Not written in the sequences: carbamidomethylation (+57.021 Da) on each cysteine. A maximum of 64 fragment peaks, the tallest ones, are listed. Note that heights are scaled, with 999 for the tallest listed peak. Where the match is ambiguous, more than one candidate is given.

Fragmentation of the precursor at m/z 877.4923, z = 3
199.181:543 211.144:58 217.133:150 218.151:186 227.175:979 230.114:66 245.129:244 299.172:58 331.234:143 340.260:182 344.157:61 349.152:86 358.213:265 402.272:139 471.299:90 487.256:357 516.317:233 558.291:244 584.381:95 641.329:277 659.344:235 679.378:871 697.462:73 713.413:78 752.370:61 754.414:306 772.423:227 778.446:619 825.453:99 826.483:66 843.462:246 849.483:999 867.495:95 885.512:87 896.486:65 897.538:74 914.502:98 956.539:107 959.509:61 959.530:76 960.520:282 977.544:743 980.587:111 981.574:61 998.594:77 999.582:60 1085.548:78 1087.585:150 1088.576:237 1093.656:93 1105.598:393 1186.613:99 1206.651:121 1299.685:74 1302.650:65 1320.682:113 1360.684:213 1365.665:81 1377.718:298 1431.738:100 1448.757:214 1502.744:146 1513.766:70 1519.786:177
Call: LLLPFLEATLAAGNTQQAVYNALAK [0.99]
Chemical formula: C121H196N30O35
Mass error: +2.7 ppm
Intensity explained: 77%
Bonds covered: 20 of 24
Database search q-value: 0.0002
Protein: Clathrin heavy chain (SMACR_05963, A0A8S8ZQY1)
Protein positions: 865-889
Organism: Sordaria macrospora
Observed mass: 2629.455 Da
Assignments:
199.181 543 a(2)
211.144 58 internal-LP
217.133 150 internal-PF-CO
218.151 186 y(2)
227.175 979 b(2)
230.114 66 internal-TQ
245.129 244 internal-PF
299.172 58 internal-QAV
331.234 143 y(3)
340.260 182 b(3)
344.157 61 internal-NTQ
349.152 86 internal-YNA
358.213 265 internal-LPF
402.272 139 y(4)
471.299 90 internal-LLPF
487.256 357 internal-PFLE
516.317 233 y(5)
558.291 244 internal-PFLEA
584.381 95 b(5)
641.329 277 unassigned
659.344 235 internal-PFLEAT
679.378 871 y(6)
697.462 73 b(6)
713.413 78 unassigned
752.370 61 unassigned
754.414 306 unassigned
772.423 227 unassigned
778.446 619 y(7)
825.453 99 unassigned
826.483 66 unassigned
843.462 246 unassigned
849.483 999 y(8)
867.495 95 unassigned
885.512 87 unassigned
896.486 65 unassigned
897.538 74 b(8)
914.502 98 unassigned
956.539 107 unassigned
959.509 61 unassigned
959.530 76 unassigned
960.520 282 y(9)-NH3
977.544 743 y(9)
980.587 111 b(9)-H2O
981.574 61 unassigned
998.594 77 b(9)
999.582 60 unassigned
1085.548 78 unassigned
1087.585 150 unassigned
1088.576 237 y(10)-NH3
1093.656 93 unassigned
1105.598 393 y(10)
1186.613 99 unassigned
1206.651 121 y(11)
1299.685 74 unassigned
1302.650 65 unassigned
1320.682 113 y(12)
1360.684 213 y(13)-NH3
1365.665 81 unassigned
1377.718 298 y(13)
1431.738 100 unassigned
1448.757 214 y(14)
1502.744 146 unassigned
1513.766 70 unassigned
1519.786 177 y(15)

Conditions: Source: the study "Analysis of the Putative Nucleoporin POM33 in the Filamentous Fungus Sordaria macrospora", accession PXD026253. Material from Sordaria macrospora was analysed. The study asks which proteins interact with the putative nucleoporin POM33 in Sordaria macrospora, and whether it anchors the STRIPAK complex. TagRFP-T pulldowns from a POM33-TagRFP-T complemented deletion strain were compared with a free TagRFP-T control strain, with three biological replicates in two independent experiments, followed by label-free quantification. Recorded for this sample: material: mycelium; medium: biomalt maize medium (BMM), liquid; time: 3 days growth; extract: anti-TagRFP-T pulldown, in-gel tryptic digest. The peptides result from digestion with trypsin. The experiment used Q Exactive HF as its mass spectrometer. These are deconvoluted peaks, so an ion of higher charge, the precursor included, can appear at its 1+ m/z.